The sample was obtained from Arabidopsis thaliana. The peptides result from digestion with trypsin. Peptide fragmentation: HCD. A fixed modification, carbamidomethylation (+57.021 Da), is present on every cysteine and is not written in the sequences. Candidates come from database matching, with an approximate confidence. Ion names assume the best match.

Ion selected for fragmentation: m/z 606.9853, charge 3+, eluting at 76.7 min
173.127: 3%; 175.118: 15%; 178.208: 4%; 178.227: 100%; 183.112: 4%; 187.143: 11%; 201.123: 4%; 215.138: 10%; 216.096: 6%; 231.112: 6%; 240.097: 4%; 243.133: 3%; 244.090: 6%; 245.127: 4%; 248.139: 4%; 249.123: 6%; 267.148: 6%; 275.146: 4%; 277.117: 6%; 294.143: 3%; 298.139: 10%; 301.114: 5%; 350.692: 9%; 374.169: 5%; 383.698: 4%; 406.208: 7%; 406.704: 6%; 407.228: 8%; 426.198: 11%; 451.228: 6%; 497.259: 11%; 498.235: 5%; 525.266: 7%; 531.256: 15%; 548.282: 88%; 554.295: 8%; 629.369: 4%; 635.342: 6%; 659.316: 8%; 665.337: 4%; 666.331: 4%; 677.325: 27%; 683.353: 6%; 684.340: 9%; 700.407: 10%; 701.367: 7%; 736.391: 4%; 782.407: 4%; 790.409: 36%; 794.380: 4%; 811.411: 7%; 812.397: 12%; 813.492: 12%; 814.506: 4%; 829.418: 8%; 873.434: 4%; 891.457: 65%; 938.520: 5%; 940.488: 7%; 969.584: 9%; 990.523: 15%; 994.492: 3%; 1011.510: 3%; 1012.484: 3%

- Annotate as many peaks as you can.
  175.118 -> y1 | 451.228 -> y3 | 548.282 -> y4 | 677.325 -> y5 | 790.409 -> y6 | 891.457 -> y7 | 990.523 -> y8 | 701.367 -> b6 | 829.418 -> b7 | 531.256 -> y4-17 | 659.316 -> y5-18 | 683.353 -> b6-18 | 684.340 -> b6-17 | 811.411 -> b7-18 | 812.397 -> b7-17 | 406.208 -> b7-18^2 | 406.704 -> b7-17^2 | 248.139 -> a2 | 173.127 -> internal VT-28 | 183.112 -> internal VT-18 | 187.143 -> internal TL-28 | 201.123 -> internal VT | 215.138 -> internal TL | 243.133 -> internal LE | 245.127 -> internal PF | 249.123 -> internal FE-28 | 277.117 -> internal FE | 298.139 -> internal PAE | 374.169 -> internal EPF | 426.198 -> internal PAEQ | 525.266 -> internal PAEQV

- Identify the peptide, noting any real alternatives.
    QFKPAEQVTLEPFER (confidence 99%)

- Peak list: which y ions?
  y1, y3, y4, y5, y6, y7 and y8.

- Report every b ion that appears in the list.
  b6 and b7.

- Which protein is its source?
  rRNA 2'-O-methyltransferase fibrillarin 1 (FIB1, Q9FEF8), residues 274 to 288 (shared; other genes: 4).